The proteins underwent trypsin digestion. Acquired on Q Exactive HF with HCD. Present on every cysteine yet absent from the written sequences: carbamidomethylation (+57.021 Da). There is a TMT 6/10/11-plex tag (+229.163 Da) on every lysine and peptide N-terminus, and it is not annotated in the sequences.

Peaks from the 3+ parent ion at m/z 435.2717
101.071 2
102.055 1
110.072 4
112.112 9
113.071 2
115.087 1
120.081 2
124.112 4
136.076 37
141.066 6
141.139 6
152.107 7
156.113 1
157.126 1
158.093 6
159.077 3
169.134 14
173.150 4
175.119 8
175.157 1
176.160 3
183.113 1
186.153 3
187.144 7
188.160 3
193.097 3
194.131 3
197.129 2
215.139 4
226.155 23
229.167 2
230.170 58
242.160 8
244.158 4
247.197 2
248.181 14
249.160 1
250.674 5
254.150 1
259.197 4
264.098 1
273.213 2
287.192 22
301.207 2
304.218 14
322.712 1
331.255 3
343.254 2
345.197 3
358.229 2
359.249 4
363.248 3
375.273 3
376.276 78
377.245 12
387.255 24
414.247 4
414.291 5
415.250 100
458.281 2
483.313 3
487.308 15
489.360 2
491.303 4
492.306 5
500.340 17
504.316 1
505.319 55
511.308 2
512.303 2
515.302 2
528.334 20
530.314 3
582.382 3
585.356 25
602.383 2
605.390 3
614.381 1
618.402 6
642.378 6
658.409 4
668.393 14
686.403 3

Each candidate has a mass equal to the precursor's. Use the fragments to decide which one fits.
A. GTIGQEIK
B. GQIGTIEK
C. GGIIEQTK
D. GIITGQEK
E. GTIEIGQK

B: GQIGTIEK. Matched b and y ions by option: 5 for A, 8 for B, 3 for C, 3 for D and 2 for E.

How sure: very high
Identified fragments: y1 (376.28); y2 (505.32); y3 (618.40); b1 (287.19); b2 (415.25); b3 (528.33); b4 (585.36); b5 (686.40); y1-NH3 (359.25); y2-H2O (487.31); y2-H2O 2+ (244.16); b3-NH3 (511.31); b5-H2O (668.39); a1 (259.20); a2 (387.26); a3 (500.34); a5 (658.41); int(GT-H2O) (141.07); int(GT) (159.08); int(TI-CO) (187.14); int(TI-H2O) (197.13); int(TI) (215.14); imm Q (101.07); imm E (102.06); intact tag (230.17)